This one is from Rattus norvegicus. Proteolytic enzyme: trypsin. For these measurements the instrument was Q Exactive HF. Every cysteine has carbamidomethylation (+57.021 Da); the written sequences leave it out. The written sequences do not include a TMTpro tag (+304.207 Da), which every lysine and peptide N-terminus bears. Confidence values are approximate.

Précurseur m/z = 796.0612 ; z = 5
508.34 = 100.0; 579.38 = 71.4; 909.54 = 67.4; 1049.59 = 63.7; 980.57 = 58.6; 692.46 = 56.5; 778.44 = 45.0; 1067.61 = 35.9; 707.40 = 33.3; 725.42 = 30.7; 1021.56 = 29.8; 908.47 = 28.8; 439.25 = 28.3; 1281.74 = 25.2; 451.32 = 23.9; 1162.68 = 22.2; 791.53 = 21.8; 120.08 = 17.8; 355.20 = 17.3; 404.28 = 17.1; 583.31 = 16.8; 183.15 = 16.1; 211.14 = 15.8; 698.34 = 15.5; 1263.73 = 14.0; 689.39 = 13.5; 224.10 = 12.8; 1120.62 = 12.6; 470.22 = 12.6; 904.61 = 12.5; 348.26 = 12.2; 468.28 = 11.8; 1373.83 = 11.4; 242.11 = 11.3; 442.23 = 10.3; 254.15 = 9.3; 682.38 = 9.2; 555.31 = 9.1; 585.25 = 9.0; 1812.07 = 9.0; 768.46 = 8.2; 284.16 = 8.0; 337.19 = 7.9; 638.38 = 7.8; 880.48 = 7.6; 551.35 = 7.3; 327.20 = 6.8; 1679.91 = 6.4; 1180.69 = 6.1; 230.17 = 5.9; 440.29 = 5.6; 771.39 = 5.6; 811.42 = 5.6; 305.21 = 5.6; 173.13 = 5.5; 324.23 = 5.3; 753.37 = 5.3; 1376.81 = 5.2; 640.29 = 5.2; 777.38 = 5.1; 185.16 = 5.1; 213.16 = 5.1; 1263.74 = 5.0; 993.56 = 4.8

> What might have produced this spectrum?
VFSSALASITLDTSPGSLIPLLDPDSGLLVLAGK
Probability correct: 99%

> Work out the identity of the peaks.
508.34	y2
579.38	y3
909.54	b6
1049.59	b8-H2O
980.57	b7
692.46	y4
778.44	b5-H2O
1067.61	b8
707.40	b4-H2O
725.42	b4
439.25	int PLLD
1281.74	b10
451.32	y1
1162.68	b9-H2O
791.53	y5
120.08	F immonium
355.20	int PGSL
404.28	b1
583.31	int PDSGLL
183.15	int IP-CO
211.14	int IP
1263.73	b10-H2O
224.10	int SPG-H2O
470.22	int PDSGL
904.61	y6
468.28	int PGSLI
1373.83	y11
242.11	int SPG
1812.07	y15
638.38	b3
551.35	b2
1679.91	b14-H2O
1180.69	b9
305.21	whole tag
324.23	int LIP
1376.81	b11-H2O
185.16	int LV-CO
213.16	int LV